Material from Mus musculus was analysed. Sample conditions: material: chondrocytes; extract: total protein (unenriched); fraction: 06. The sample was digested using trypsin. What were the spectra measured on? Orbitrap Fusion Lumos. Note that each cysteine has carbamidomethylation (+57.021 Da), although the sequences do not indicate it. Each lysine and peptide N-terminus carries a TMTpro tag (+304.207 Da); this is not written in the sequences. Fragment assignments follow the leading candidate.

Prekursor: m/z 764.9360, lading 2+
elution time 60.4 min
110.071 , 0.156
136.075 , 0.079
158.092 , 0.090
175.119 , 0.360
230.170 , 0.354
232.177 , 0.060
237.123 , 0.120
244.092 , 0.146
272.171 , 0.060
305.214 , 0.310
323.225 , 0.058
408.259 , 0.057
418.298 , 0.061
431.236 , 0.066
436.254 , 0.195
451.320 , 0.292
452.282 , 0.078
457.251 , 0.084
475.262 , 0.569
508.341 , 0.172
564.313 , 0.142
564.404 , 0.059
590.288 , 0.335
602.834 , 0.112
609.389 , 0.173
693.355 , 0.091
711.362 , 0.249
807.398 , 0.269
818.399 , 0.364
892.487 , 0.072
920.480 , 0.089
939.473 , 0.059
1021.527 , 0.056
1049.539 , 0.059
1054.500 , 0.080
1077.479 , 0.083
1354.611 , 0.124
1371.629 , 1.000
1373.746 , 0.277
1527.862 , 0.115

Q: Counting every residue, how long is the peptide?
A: A total of 8 residues.

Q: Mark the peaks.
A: [(305.214, "tag ion"), (451.320, "y1"), (807.398, "b4"), (436.254, "b1"), (609.389, "y3"), (508.341, "y2"), (564.313, "b2"), (693.355, "b3"), (920.480, "b5"), (892.487, "a5"), (408.259, "a1"), (1021.527, "b6")]

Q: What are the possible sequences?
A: MQENITGK - 0.99

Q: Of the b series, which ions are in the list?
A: b1, b2, b3, b4, b5 and b6.

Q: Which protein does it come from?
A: Ribosomal L1 domain-containing protein 1 (Rsl1d1, Q8BVY0), residues 368 to 375.

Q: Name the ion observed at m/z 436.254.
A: That peak, m/z 436.254, is b1: the first residue (M), charge 1+.